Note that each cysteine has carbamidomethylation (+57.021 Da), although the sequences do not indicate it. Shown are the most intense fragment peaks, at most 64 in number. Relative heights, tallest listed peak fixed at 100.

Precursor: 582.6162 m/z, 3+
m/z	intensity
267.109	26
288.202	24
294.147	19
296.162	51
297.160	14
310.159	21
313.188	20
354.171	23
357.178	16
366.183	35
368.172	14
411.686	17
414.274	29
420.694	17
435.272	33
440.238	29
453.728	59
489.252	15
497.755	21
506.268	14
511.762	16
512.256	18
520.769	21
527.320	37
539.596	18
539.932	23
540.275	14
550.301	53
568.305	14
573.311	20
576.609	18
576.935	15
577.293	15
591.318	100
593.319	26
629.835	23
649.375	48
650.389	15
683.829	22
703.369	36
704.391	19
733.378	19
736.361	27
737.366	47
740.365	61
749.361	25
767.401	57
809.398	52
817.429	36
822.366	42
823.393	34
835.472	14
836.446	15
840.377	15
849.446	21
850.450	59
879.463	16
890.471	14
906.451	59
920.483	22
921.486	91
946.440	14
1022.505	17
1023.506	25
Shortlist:
* EHLRGCSPCVDFLR	90%
Modified residues: only the fixed ones | Chemical formula: C73H116N24O22S2 | Mass error: +7.5 ppm | Bond coverage: 10 of 13 | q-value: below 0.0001 | Residues whose order the peaks leave open: R4-G5, C6-S7, L13-R14
Fragment assignments:
y12^2 740.37
y7^2 453.73
y7 906.45
y4 550.30
y6 809.40
y5 649.38
b7-18 822.37
y3 435.27
b5 593.32
b2 267.11
y2 288.20
y13^3+i 539.93
y11^2 683.83
precursor-18^3 576.61
y13^3 539.60
b7-18^2 411.69
b7^2 420.69
precursor-17^3 576.94
b7 840.38
b6-18^2 368.17
b5^2 297.16
Probably mixed in: AGIALNDNFVK, 2+, precursor 581.32. Ions: b4 313.19, y6 736.36, y7 849.45, y8 920.48

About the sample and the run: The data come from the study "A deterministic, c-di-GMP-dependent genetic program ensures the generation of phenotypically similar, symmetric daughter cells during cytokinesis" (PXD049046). Species of origin: Myxococcus xanthus. Experimental condition: material: cells; treatment: biotin 100 µM and cephalexin 35 µg/ml; time: 4 h; medium: 1% CTT liquid medium; extract: streptavidin enrichment of biotinylated proteins, on-bead tryptic digest. The enzyme used for digestion was trypsin. Instrument: Orbitrap Exploris 480 (fragmentation by HCD).